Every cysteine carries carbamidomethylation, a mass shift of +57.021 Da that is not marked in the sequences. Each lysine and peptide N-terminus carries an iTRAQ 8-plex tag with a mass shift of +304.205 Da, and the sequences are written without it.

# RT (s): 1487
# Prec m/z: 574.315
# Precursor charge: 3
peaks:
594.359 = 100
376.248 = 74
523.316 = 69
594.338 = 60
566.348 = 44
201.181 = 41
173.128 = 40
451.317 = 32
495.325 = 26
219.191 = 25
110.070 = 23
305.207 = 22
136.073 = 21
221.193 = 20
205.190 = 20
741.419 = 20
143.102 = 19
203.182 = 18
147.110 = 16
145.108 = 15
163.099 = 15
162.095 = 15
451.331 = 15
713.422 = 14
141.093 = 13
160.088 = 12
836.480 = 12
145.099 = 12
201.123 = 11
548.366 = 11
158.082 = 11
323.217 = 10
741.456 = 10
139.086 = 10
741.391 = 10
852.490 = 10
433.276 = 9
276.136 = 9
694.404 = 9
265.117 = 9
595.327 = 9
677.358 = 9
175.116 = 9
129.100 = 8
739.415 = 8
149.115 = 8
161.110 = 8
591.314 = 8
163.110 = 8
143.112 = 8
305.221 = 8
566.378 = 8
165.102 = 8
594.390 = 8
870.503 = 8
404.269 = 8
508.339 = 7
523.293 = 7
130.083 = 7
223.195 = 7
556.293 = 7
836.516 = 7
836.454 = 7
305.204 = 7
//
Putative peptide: AFAFQASQDK
Reliability: 99%
Mods: only the fixed ones
Chemical formula: C64[13C]14H121N19[15N]2O22
Calculated monoisotopic mass: 1719.9405 Da
Cleavages seen: 7 of 9
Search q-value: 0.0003
Source protein: E3 ubiquitin-protein ligase makorin-2 (MKRN2, A0ABI7X4U7)
Location: 244-253
Protein's organism: Felis catus
Precursor neutral mass: 1719.923 Da
Order not shown by the fragments: Q5-S7
Ion assignments: [(451.32, "y1 +K"), (566.35, "y2 +D"), (694.40, "y3 +Q"), (376.25, "b1 +A"), (523.32, "b2 +F"), (594.36, "b3 +A"), (741.42, "b4 +F"), (591.31, "y8-17^2"), (495.33, "a2"), (713.42, "a4")]

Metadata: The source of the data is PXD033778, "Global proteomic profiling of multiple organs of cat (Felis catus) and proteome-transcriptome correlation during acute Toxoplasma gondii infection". Material from Felis catus was analysed. The sample: time: 7 days post-infection. The enzyme used for digestion was trypsin. Measurements were performed with TripleTOF 5600 as the instrument.